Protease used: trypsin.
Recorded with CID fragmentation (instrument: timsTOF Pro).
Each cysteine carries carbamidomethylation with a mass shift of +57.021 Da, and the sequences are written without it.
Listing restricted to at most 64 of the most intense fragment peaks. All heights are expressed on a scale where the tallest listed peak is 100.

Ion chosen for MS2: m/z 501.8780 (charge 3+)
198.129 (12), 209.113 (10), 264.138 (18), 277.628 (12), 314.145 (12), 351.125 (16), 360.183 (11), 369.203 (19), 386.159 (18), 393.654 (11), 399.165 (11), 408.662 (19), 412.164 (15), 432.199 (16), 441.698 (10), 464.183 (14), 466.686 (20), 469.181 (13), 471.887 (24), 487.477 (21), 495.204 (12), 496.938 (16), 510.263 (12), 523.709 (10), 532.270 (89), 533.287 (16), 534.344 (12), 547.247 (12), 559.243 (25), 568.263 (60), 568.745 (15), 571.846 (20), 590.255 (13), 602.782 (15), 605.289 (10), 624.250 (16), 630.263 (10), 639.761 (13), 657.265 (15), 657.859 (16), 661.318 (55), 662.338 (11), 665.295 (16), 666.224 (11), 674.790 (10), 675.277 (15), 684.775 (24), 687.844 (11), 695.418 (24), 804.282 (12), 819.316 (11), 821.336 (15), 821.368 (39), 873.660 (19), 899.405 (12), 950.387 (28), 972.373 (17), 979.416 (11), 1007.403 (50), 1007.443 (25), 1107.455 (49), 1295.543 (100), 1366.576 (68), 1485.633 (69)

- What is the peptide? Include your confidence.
  - HACKGECEYHGR: 99%

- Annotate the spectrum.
  369.203 = y3; 532.270 = y4; 661.318 = y5; 821.336 = y6; 950.387 = y7; 1007.403 = y8; 568.263 = y9++; 1295.543 = y10; 1366.576 = y11; 277.628 = b5++; 972.373 = b8; 466.686 = y7-H2O++; 495.204 = y8-H2O++; 559.243 = y9-H2O++; 639.761 = y10-NH3++; 674.790 = y11-H2O++; 675.277 = y11-NH3++; 351.125 = b3-H2O; 665.295 = b6-H2O

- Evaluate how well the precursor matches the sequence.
  The deviation from the calculated m/z of 501.8787 is -1.4 ppm.

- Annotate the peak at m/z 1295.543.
  m/z 1295.543 is identified as y10, representing the last 10 residues (CKGECEYHGR), charge 1+.